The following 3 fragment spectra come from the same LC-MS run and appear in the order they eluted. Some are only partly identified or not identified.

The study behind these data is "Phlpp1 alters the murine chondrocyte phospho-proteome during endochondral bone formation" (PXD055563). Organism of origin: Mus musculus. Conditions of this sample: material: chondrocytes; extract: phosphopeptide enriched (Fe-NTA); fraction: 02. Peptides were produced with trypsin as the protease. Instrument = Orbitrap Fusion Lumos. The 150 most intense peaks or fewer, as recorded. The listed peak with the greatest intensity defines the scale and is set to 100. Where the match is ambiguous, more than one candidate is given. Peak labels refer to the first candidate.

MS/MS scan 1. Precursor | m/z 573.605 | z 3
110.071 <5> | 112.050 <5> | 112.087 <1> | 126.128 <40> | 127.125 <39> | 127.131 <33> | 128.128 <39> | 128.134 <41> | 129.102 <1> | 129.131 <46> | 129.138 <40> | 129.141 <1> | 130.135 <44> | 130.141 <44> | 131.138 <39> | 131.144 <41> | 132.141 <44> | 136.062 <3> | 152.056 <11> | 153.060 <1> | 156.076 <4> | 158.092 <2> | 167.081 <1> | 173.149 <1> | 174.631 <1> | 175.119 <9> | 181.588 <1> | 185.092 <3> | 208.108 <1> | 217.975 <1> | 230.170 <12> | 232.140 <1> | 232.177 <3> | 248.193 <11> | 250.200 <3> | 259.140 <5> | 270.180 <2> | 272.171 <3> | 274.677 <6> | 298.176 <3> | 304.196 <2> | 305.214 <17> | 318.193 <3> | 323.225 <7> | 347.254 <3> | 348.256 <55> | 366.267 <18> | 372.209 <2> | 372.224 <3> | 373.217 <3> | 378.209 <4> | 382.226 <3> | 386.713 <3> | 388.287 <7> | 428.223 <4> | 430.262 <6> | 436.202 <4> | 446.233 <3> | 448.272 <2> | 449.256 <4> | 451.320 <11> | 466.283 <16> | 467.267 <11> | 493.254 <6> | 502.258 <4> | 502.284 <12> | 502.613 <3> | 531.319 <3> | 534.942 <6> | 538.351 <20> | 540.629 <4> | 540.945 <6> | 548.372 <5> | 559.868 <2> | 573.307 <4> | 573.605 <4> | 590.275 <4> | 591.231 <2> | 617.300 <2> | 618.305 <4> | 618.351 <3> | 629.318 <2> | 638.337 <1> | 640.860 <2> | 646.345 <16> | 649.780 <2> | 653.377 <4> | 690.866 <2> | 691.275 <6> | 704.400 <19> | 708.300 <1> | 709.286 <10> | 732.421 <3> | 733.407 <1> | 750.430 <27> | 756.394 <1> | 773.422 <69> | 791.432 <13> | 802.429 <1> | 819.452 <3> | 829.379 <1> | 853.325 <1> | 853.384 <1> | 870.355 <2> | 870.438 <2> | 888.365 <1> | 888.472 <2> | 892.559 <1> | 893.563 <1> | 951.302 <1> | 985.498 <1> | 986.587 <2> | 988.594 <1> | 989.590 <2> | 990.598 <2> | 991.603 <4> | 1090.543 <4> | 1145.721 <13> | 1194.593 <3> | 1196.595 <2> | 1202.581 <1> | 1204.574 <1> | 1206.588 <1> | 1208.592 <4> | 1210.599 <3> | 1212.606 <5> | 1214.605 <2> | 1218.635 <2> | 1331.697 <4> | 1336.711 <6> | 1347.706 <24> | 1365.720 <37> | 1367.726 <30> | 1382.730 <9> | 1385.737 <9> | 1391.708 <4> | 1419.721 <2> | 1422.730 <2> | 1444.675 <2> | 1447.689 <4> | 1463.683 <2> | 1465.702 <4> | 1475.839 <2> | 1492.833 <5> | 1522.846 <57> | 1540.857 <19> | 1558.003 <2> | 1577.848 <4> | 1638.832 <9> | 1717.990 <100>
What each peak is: 451.320 = y_1 +K[TMTpro] | 538.351 = y_2 +S | 653.377 = y_3 +D | 750.430 = y_4 +P | 274.677 = b_2 2+ +[TMTpro]-SR | 318.193 = b_3 2+ +S | 591.231 = b_7 2+ | 732.421 = y_4-H2O | 733.407 = y_4-NH3 | 819.452 = y_5-H3PO4 | 531.319 = b_2-NH3 | 618.351 = b_3-NH3 | 704.400 = b_4-H3PO4 | 436.202 = b_5-H3PO4 2+ | 540.945 = prec-H3PO4 3+ | 573.605 = prec 3+ | 112.087 = immonium R-NH3 | 305.214 = whole tag | 126.128 = reporter | 127.125 = reporter | 127.131 = reporter | 128.128 = reporter | 128.134 = reporter | 129.131 = reporter | 129.138 = reporter | 129.141 = reporter | 130.135 = reporter | 130.141 = reporter | 131.138 = reporter | 131.144 = reporter | 132.141 = reporter
Suggested sequence: [TMTpro]-SRSS[Phospho]S[Phospho]PDSK[TMTpro]
Confidence: fairly confident
Close rivals: nothing close
Modified residues: a TMTpro tag on the N-terminus, phosphorylation on S4, phosphorylation on S5 and a TMTpro tag on K9 | Molecular formula: C52[13C]14H115N15[15N]4O29P2 | Explained intensity: 43% | Protein's organism: Mus musculus | Stretches of unproven order: S1-R2

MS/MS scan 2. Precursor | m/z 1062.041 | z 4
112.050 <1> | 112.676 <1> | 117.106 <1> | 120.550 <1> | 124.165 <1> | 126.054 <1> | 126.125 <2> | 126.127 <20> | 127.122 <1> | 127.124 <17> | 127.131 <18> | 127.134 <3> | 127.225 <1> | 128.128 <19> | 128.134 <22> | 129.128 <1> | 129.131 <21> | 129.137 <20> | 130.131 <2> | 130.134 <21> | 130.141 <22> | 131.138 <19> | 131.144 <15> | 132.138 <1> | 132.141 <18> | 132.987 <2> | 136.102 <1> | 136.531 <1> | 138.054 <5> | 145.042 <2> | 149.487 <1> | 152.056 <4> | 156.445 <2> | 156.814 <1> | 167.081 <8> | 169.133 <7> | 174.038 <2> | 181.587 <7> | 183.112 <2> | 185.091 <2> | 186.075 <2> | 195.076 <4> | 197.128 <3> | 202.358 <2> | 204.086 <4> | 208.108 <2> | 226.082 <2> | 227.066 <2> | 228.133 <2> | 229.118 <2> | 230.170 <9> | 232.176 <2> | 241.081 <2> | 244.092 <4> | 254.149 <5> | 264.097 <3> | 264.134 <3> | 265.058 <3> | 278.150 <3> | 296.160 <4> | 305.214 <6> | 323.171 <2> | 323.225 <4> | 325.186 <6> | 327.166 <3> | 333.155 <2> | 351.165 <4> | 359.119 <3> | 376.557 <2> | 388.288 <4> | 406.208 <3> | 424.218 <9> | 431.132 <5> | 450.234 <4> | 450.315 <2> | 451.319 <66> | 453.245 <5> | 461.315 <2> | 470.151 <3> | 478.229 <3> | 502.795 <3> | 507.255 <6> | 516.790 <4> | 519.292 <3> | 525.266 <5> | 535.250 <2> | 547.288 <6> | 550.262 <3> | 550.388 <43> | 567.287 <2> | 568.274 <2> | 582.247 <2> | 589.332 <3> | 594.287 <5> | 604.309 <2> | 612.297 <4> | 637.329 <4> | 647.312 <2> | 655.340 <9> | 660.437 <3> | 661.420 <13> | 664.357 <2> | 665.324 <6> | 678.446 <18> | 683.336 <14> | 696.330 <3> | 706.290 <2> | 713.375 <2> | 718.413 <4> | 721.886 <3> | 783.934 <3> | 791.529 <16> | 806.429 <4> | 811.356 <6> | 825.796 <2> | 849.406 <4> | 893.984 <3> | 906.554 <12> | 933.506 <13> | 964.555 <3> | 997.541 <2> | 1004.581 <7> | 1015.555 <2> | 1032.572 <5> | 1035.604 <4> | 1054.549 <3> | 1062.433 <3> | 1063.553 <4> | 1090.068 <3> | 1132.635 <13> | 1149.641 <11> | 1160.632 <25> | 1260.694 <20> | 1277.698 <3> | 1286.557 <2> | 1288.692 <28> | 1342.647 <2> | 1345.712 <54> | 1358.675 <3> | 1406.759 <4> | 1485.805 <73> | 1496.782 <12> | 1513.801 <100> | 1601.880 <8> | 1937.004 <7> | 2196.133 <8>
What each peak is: 451.319 = y_1 +K[TMTpro] | 550.388 = y_2 +V | 678.446 = y_3 +Q | 791.529 = y_4 +L | 906.554 = y_5 +D | 1035.604 = y_6 +E | 1149.641 = y_7 +N | 1277.698 = y_8 +Q | 1601.880 = y_12 | 461.315 = b_1 +[TMTpro]-R | 718.413 = b_3 +QE | 933.506 = b_5 +SQ | 1032.572 = b_6 +V | 516.790 = b_6 2+ | 1160.632 = b_7 +Q | 1288.692 = b_8 +Q | 1345.712 = b_9 +G | 721.886 = b_10 2+ +P | 1513.801 = b_11 +A | 1937.004 = b_15 | 2196.133 = b_18 +TSA | 660.437 = y_3-H2O | 661.420 = y_3-NH3 | 1015.555 = b_6-NH3 | 664.357 = b_9-H2O 2+ | 713.375 = b_10-NH3 2+ | 1496.782 = b_11-NH3 | 1004.581 = a_6 | 1132.635 = a_7 | 1260.694 = a_8 | 1485.805 = a_11 | 167.081 = internal PS-H2O | 169.133 = internal PV-CO | 185.091 = internal PS | 197.128 = internal PV | 226.082 = internal NE-H2O | 228.133 = internal QV | 229.118 = internal DL | 244.092 = internal NE | 254.149 = internal PVG | 265.058 = internal PS[Phospho] | 278.150 = internal PPT-H2O | 296.160 = internal PPT | 323.171 = internal GPAP | 325.186 = internal PVGA | 327.166 = internal PTQ | 359.119 = internal NED | 424.218 = internal PPTQ | 453.245 = internal PVGAQ | 525.266 = internal PPTQT | 567.287 = internal PVGAQN | 612.297 = internal PPTQTS | 305.214 = whole tag | 126.125 = reporter | 126.127 = reporter | 127.122 = reporter | 127.124 = reporter | 127.131 = reporter | 127.134 = reporter | 128.128 = reporter | 128.134 = reporter | 129.128 = reporter | 129.131 = reporter | 129.137 = reporter | 130.131 = reporter | 130.134 = reporter | 130.141 = reporter | 131.138 = reporter | 131.144 = reporter | 132.138 = reporter | 132.141 = reporter
Suggested sequence: [TMTpro]-RQESQVQQGPAPPTQTSAPS[Phospho]PSPVGAQNEDLQVK[TMTpro]
Confidence: tentative
Close rivals: [TMTpro]-RQESQVQQGPAPPTQTSAPSPS[Phospho]PVGAQNEDLQVK[TMTpro] (tentative)
These differ only in where the modification sits.
Protein's organism: Mus musculus

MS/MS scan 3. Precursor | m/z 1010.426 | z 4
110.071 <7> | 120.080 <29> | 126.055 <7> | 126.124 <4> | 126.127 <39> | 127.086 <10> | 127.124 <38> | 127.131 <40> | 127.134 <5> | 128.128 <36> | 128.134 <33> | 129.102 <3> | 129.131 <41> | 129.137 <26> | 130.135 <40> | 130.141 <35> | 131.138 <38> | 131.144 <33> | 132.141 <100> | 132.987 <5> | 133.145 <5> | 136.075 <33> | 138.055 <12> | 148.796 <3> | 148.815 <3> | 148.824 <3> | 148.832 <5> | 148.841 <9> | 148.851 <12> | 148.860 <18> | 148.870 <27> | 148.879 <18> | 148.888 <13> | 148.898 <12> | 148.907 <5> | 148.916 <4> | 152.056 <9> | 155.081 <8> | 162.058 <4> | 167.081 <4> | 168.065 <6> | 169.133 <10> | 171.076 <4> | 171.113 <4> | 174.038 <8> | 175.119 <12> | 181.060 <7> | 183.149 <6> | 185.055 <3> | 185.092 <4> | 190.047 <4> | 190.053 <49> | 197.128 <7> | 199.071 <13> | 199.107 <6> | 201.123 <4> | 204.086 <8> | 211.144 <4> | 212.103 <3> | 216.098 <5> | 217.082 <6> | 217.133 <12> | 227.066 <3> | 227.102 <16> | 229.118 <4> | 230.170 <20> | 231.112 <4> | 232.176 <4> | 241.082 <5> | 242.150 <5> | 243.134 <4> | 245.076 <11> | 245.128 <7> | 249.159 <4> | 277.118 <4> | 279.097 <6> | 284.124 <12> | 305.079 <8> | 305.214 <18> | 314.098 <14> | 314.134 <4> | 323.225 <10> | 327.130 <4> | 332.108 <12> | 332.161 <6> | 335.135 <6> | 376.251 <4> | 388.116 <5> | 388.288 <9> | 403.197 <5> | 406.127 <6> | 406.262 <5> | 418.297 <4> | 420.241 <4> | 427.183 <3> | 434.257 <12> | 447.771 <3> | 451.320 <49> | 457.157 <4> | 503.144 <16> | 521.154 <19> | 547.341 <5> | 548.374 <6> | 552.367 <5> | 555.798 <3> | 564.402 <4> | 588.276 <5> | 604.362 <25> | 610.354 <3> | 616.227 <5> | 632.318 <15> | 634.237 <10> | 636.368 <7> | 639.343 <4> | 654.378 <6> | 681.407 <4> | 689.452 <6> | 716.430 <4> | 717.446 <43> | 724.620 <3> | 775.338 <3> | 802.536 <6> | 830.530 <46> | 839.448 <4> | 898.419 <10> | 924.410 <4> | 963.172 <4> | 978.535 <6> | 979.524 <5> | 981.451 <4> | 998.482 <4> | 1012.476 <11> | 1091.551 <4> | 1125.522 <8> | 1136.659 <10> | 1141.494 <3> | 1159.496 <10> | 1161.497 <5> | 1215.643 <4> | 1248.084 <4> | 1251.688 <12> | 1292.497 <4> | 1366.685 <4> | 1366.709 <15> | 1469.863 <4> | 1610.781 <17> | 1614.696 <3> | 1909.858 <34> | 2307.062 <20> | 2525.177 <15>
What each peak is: 451.320 = y_1 +K[TMTpro] | 552.367 = y_2 +T | 681.407 = y_3 +E | 447.771 = y_5 2+ +GR | 1136.659 = y_7 +EL | 1251.688 = y_8 +D | 1366.709 = y_9 +D | 1610.781 = y_11 +ED | 190.053 = b_1 +[Acetyl]-M[Oxidation] | 305.079 = b_2 +D | 406.127 = b_3 +T | 521.154 = b_4 +D | 634.237 = b_5 +L | 1909.858 = y_14-H3PO4 | 241.082 = b_2-CH4SO | 388.116 = b_3-H2O | 457.157 = b_4-CH4SO | 503.144 = b_4-H2O | 616.227 = b_5-H2O | 162.058 = a_1 | 284.124 = internal GPE | 314.098 = internal DTD-H2O | 332.108 = internal DTD | 335.135 = internal GNY | 120.080 = immonium F | 136.075 = immonium Y | 305.214 = whole tag | 126.124 = reporter | 126.127 = reporter | 127.124 = reporter | 127.131 = reporter | 127.134 = reporter | 128.128 = reporter | 128.134 = reporter | 129.131 = reporter | 129.137 = reporter | 130.135 = reporter | 130.141 = reporter | 131.138 = reporter | 131.144 = reporter | 132.141 = reporter | 133.145 = reporter
Suggested sequence: [Acetyl]-M[Oxidation]DTDLYDEFGNYIGPELDS[Phospho]DEDDDELGRETK[TMTpro]
Confidence: leaning
Close rivals: nothing close